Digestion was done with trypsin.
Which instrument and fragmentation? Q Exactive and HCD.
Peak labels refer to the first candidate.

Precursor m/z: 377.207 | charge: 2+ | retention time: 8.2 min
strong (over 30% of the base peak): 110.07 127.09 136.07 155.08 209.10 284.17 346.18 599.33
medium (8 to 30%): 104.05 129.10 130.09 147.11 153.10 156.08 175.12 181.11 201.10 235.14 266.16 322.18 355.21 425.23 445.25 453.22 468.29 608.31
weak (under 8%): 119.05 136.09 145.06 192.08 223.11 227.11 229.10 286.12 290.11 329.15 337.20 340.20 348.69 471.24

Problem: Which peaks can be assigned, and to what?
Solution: 147.11 = y1 +K, 284.17 = y2 +H, 355.21 = y3 +A, 468.29 = y4 +L, 599.33 = y5 +M, 348.69 = y6(2+) +P, 155.08 = b2 +GP, 286.12 = b3 +M, 129.10 = y1-18, 130.09 = y1-17, 266.16 = y2-18, 337.20 = y3-18, 127.09 = a2, 181.11 = AH-28 internal, 201.10 = PM-28 internal, 209.10 = AH internal, 229.10 = PM internal, 322.18 = LAH internal, 453.22 = MLAH internal, 104.05 = imm M, 110.07 = imm H

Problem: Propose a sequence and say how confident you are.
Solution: GPMLAHK
Estimated probability: 99%

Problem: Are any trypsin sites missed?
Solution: Missed cleavages: none.

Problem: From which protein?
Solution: Dihydrolipoyl dehydrogenase (DASC09_015950, A0AAV5QH61, Saccharomycopsis crataegensis), residues 345 to 351.

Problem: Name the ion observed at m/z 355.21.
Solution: That peak, m/z 355.21, is y3: the last 3 residues (AHK), charge 1+.